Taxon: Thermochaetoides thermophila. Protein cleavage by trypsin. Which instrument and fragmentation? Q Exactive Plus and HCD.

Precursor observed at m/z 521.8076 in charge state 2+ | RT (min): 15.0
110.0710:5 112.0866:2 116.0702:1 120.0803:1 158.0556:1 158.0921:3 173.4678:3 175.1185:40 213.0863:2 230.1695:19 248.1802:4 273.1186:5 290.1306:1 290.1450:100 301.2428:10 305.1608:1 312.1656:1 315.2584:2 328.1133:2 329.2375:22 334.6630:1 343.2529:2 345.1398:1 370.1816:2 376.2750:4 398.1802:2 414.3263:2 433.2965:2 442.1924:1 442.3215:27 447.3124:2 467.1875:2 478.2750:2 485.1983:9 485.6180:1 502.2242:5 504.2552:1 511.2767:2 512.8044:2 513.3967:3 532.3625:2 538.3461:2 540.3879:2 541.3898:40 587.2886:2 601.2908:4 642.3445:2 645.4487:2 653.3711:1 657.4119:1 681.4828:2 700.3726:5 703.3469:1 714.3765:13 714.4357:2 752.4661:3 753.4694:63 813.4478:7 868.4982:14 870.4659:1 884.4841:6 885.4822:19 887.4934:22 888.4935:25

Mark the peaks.
112.0866 Imm-R-NH3, 158.0921 y1-NH3, 175.1185 y1, 213.0863 internal PD, 230.1695 tag ion, 273.1186 y2-NH3, 290.1450 y2, 301.2428 a1, 328.1133 internal PDD, 329.2375 b1, 414.3263 a2, 442.3215 b2, 485.1983 y4-NH3, 502.2242 y4, 512.8044 precursor-H2O++, 513.3967 a3, 541.3898 b3, 601.2908 y5, 714.3765 y6, 753.4694 b5, 868.4982 b6

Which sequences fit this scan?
{"(+229.16)-VIVPDDR": 0.98}

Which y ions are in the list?
y1, y2, y4, y5 and y6.

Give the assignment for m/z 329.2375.
m/z 329.2375, ion b1, the first residue (V), charge 1+.

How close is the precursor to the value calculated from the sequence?
With a calculated m/z of 521.8084, the error comes to -1.4 ppm.